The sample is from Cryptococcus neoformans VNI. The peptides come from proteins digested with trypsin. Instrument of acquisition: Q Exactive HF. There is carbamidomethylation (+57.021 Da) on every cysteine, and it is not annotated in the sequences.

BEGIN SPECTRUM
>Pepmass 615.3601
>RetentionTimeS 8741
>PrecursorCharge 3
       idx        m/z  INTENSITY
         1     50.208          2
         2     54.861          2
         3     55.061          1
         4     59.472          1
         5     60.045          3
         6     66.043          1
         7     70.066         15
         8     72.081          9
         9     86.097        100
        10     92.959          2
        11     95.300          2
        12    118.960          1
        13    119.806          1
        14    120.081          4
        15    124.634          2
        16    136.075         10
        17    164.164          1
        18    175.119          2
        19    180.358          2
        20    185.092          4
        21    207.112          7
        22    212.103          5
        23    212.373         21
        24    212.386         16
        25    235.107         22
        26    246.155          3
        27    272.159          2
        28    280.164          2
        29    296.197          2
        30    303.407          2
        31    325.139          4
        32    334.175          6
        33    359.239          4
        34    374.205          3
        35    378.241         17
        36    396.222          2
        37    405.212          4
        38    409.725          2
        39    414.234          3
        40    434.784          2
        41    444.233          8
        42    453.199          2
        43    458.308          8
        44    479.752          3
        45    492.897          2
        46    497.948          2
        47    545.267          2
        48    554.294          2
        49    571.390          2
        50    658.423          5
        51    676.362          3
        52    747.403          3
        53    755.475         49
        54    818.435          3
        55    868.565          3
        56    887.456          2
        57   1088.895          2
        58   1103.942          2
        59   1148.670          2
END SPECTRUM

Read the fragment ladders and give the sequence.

The 3+ precursor ion, m/z 615.3601, has neutral mass 1843.058 Da.

The y-ion series, read from the C-terminus, with a start of 19.018 (water plus a proton):
y1 175.119: +156.101 = R
y2 246.155: +71.036 = A
y3 359.239: +113.084 = L/I
y4 458.308: +99.069 = V
y5 571.390: +113.082 = L/I
y6 658.423: +87.033 = S
y7 755.475: +97.052 = P
y8 868.565: +113.090 = L/I
Intact peptide (MH+) less the final y ion: 975.50 = a stretch of undetermined residues

From the N-terminus, the b series, with one proton (1.007) as its origin:
b2 235.107: +234.100 = tentatively A + Y, or F + S, or H + P, order unknown
b3 334.175: +99.068 = V
b4 405.212: +71.037 = A
b? 676.362: +271.150 = a stretch of undetermined residues
b? 747.403: +71.041 = A
b? 818.435: +71.032 = A

From b 818.435, y 868.565 and the neutral mass: 158.07 = tentatively A + S, or G + T, order unknown

Result: [234.100]VA[271.150]AA[158.07]LPSLVLAR, incomplete where a mass is shown. Leu and Ile weigh the same, so both are written L.

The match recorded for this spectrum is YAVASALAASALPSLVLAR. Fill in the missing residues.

Gap 234.100 -> YA (234.100)
Gap 271.150 -> SAL (271.153)
Gap 158.07 -> SA (158.069)
Whole peptide: calculated 1843.057 Da, measured 1843.058.

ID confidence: almost certain
Peaks accounted for: Imm-S = 60.045 | Imm-P = 70.066 | Imm-V = 72.081 | Imm-L/I = 86.097 | Imm-Y = 136.075 | y1 = 175.119 | int. PS = 185.092 | a2 = 207.112 | b2 = 235.107 | y2 = 246.155 | int. SAL = 272.159 | b3 = 334.175 | y3 = 359.239 | y7^2 = 378.241 | b4 = 405.212 | y8^2 = 434.784 | y4 = 458.308 | b6-H2O = 545.267 | y5 = 571.390 | y6 = 658.423 | b7 = 676.362 | b8 = 747.403 | y7 = 755.475 | b9 = 818.435 | y8 = 868.565 | b10-H2O = 887.456